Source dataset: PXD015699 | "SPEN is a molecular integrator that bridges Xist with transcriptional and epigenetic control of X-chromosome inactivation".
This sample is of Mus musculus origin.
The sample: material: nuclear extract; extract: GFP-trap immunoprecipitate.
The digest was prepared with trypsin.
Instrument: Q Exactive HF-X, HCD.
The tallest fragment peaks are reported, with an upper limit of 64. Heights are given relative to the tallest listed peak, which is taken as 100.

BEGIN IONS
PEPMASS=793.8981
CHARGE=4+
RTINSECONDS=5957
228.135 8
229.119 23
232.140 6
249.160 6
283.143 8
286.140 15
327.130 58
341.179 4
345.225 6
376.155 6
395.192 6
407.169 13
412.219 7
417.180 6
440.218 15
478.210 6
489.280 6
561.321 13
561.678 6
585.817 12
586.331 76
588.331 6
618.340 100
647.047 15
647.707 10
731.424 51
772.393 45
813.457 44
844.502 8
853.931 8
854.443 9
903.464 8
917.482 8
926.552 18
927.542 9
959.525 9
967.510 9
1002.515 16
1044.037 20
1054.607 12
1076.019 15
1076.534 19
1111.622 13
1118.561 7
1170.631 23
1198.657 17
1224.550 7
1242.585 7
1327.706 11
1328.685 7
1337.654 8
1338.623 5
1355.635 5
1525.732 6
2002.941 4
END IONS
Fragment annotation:
mz,ion
232.140,y2
345.225,y3
561.321,y5
618.340,y6
731.424,y7
844.502,y8
959.525,y9
1170.631,y11
585.817,y11^2+
407.169,b3
478.210,b4
2002.941,b19
917.482,y17-NH3^2+
967.510,y18-H2O^2+
286.140,internal GLD
327.130,internal PND
Assignment: GYWAGLDASAQTTSHELTIPNDLIGCIIGR
Match probability: 90%
Other candidates: none in contention
PTMs: none; Elemental formula: C139H218N38O45S; Calculated mass: 3171.5659 Da; Error: -0.8 ppm; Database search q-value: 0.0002; Precursor neutral mass: 3171.563 Da; Residues the ladder does not order: G1-W3, G5-I19, P20-N21, C26-I27, G29-R30